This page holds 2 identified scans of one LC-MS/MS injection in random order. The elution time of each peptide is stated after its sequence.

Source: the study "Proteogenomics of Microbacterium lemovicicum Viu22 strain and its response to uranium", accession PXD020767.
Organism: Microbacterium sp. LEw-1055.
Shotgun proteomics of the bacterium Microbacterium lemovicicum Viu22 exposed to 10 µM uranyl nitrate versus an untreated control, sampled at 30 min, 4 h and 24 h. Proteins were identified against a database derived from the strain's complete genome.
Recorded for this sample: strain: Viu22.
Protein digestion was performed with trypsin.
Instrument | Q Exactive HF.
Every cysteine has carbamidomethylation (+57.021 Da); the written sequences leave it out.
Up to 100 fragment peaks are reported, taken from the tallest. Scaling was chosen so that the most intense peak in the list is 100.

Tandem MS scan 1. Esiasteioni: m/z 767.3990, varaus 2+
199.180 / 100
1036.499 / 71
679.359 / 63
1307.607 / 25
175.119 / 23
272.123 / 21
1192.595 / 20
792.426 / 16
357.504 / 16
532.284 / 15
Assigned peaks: y1 175.119, a2 199.180, int. DGV 272.123, y5 532.284, y6 679.359, y7 792.426, y9 1036.499, y11 1192.595, y12 1307.607
Proposed sequence: ILDGVDELFTANAR - secure
Recorded at 95.2 min

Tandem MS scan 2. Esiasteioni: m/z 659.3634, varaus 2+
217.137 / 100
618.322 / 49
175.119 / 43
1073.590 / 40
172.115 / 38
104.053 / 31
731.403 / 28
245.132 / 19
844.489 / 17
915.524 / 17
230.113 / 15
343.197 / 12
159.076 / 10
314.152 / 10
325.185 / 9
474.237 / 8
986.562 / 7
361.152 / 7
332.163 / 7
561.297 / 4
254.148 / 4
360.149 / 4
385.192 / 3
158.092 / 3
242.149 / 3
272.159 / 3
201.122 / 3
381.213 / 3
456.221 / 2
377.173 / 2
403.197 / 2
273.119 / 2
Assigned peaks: imm. M 104.053, y1-NH3 158.092, int. SA 159.076, y1 175.119, int. IS 201.122, a2 217.137, int. SAA 230.113, int. LGA 242.149, b2 245.132, int. ISA-H2O 254.148, int. ISA 272.159, y2-NH3 273.119, b3-H2O 314.152, b3 332.163, int. ISAA 343.197, y3-NH3 360.149, y3 377.173, b4-H2O 385.192, b4 403.197, b5 474.237, y5 561.297, y6 618.322, y7 731.403, y8 844.489, y9 915.524, y10 986.562, y11 1073.590
Proposed sequence: MISAALLGALSDR - secure
Recorded at 92.1 min